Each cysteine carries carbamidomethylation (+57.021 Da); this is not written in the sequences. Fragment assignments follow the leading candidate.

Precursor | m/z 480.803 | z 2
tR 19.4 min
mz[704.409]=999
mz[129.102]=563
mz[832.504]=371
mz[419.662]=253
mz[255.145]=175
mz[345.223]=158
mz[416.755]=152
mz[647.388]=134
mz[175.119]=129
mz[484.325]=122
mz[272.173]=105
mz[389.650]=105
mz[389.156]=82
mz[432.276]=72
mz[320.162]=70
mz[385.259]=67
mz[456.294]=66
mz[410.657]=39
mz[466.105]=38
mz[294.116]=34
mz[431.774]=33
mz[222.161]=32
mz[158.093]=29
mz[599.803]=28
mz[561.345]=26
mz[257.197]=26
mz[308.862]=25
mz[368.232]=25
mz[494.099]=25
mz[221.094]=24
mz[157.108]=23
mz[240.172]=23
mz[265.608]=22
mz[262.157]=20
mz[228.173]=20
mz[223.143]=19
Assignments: 175.119 y1 +R, 272.173 y2 +P, 385.259 y3 +L, 484.325 y4 +V, 647.388 y5 +Y, 704.409 y6 +G, 832.504 y7 +K, 416.755 y7^2, 257.197 b2 +KK, 345.223 b6^2, 157.108 y1-18, 158.093 y1-17, 255.145 y2-17, 368.232 y3-17, 240.172 b2-17, 221.094 int. GY, 320.162 int. GYV
Plausible peptides: {"KKGYVLPR": 0.99}
Modified residues: none; Elemental formula: C45H77N13O10; Share of listed intensity explained: 64%; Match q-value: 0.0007; Precursor neutral mass: 959.591 Da

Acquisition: The specimen is from Arabidopsis thaliana. Digested with trypsin. The instrument in this experiment was Q Exactive HF; ions were fragmented by HCD.